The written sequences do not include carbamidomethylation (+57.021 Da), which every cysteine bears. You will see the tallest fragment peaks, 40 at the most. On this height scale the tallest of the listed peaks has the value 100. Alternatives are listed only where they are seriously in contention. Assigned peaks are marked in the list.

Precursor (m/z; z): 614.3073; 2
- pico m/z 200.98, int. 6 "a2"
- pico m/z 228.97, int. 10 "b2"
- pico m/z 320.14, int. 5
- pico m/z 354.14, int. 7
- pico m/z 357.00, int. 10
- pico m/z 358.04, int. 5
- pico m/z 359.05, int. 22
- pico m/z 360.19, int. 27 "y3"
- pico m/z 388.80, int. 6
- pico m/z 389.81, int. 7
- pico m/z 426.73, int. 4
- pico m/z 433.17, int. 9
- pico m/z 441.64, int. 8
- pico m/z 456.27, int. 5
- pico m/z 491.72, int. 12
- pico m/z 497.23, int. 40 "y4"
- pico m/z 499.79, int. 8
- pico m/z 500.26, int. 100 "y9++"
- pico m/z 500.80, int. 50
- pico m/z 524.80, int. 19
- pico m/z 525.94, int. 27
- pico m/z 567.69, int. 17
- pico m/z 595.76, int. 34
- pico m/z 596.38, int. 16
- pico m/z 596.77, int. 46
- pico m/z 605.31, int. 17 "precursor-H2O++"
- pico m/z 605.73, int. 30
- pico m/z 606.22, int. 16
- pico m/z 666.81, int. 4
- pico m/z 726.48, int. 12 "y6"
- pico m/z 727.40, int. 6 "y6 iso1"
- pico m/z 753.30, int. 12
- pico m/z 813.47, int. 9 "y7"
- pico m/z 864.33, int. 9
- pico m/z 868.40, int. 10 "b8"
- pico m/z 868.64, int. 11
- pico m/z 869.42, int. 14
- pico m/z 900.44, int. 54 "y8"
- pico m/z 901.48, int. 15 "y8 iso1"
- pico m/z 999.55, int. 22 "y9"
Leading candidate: VEVSSTQHGQR
Confidence: confident
Lower-ranked matches: -
Mods: none; Elemental formula: C49H82N18O19; Calculated monoisotopic mass: 1226.6004 Da; Precursor mass error: -0.3 ppm; Backbone bonds with an ion: 6 of 10; Protein's organism: Acidithiobacillus caldus

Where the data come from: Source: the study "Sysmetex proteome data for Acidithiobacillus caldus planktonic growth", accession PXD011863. This one is from Acidithiobacillus caldus. Conditions of this sample: material: planktonic cells. Protease: trypsin. For these measurements the instrument was LTQ Orbitrap Elite. The fragment scans are low resolution (about ±0.5 m/z).